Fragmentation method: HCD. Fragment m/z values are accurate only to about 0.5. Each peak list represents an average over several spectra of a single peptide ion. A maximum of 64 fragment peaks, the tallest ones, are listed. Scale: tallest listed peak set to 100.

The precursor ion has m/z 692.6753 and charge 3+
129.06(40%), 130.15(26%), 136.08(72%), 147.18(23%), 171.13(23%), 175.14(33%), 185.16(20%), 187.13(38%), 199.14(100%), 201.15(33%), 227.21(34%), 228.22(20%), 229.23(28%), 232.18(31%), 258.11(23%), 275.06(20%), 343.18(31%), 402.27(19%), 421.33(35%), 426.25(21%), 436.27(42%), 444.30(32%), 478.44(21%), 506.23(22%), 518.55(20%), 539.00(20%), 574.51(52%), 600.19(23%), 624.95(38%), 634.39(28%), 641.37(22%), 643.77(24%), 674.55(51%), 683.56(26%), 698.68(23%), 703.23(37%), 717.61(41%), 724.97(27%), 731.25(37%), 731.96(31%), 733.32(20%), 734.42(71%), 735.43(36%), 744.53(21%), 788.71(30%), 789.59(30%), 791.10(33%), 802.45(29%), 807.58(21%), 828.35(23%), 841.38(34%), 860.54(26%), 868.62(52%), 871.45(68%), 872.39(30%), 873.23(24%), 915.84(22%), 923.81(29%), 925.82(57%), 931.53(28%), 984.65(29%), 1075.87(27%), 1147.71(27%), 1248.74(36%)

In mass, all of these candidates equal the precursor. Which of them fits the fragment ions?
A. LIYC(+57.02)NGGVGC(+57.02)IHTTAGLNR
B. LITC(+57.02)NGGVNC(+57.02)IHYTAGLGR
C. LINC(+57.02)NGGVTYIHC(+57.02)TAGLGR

C
Series b and y, matched ions: 7 for A, 9 for B and 21 for C.

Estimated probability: 99%
Explained peaks:
175.14 → y1
232.18 → y2
402.27 → y4
734.42 → y7
871.45 → y8
436.27 → y8²⁺
984.65 → y9
1147.71 → y10
1248.74 → y11
624.95 → y11²⁺
674.55 → y12²⁺
703.23 → y13²⁺
731.25 → y14²⁺
788.71 → y15²⁺
868.62 → y16²⁺
925.82 → y17²⁺
227.21 → b2
171.13 → b3²⁺
828.35 → b8
802.45 → b14²⁺
199.14 → a2
574.51 → y10²⁺ or y6
136.08 → Imm-Y
735.43 → y7 isotope
872.39 → y8 isotope